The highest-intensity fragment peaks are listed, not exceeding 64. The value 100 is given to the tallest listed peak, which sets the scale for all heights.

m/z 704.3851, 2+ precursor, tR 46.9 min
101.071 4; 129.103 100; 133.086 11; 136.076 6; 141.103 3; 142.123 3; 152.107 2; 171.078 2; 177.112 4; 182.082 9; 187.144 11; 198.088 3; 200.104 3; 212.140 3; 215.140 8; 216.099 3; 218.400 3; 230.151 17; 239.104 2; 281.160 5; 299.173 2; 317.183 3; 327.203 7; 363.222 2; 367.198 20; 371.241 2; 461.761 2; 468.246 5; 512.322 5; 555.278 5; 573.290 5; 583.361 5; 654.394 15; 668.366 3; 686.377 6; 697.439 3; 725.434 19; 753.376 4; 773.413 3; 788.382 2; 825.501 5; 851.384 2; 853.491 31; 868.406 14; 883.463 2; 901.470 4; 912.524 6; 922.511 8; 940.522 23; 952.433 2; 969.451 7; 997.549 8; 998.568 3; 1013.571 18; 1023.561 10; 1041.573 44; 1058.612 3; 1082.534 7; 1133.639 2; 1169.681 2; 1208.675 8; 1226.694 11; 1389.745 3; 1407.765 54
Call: RLLEAAAQSTKGY
Reliability: firm
Alternative assignments: none
Precursor error: +2.7 ppm
Matched intensity: 55%
Bonds covered: 9 of 12
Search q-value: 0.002
Source protein: Plectin (PLEC, Q15149)
Taxon: Homo sapiens
Neutral mass: 1406.756 Da
Assigned peaks: Q immonium 101.071; Y immonium 136.076; y1 182.082; y2 239.104; int(STK-H2O) 299.173; int(STK) 317.183; b7 2+ 363.222; y3 367.198; b9-H2O 2+ 461.761; y4 468.246; b4 512.322; y5 555.278; b5 583.361; b6 654.394; a7 697.439; b7 725.434; a8 825.501; b8 853.491; a9 912.524; b9-H2O 922.511; b9 940.522; a10 1013.571; b10-H2O 1023.561; b10 1041.573; b11 1169.681; b12-H2O 1208.675; b12 1226.694; p 1407.765

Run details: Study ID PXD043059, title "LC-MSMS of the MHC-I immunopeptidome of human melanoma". The sample analysed here came from Homo sapiens. Sample conditions: extract: MHC class I immunoprecipitated peptides. No digest: the peptides were measured without adding a protease. MS used: orbitrap.